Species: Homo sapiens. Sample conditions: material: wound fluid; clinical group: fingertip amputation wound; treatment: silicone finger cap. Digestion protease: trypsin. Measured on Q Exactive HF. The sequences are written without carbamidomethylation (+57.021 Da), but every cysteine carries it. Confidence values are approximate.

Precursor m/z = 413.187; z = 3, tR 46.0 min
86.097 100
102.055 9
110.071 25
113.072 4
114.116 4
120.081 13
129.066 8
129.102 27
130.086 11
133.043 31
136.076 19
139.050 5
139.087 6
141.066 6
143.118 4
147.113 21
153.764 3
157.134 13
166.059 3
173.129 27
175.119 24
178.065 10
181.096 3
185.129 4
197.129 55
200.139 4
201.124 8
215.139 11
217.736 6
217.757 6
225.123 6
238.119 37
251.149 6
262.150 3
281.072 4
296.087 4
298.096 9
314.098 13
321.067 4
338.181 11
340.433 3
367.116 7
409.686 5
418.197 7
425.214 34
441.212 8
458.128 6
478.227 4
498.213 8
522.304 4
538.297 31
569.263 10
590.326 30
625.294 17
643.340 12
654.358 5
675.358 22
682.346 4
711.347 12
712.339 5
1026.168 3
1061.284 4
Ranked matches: {"ELCCHLSYR": 0.99}
Mods: only the fixed ones; Monoisotopic mass: 1236.5380 Da; Intensity explained: 43%; Backbone bonds with an ion: 7 of 8; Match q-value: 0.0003; Protein match: Pantetheine hydrolase VNN2 (VNN2, O95498)
Assignments: imm(L/I) (86.097); a1 (102.055); imm(H) (110.071); imm(C(cam)) (133.043); imm(Y) (136.076); y1 (175.119); a2 (215.139); b2-H2O (225.123); y2 (338.181); y6-NH3^2 (409.686); y6^2 (418.197); y3 (425.214); int(CCH) (458.128); y7^2 (498.213); y4 (538.297); y5 (675.358)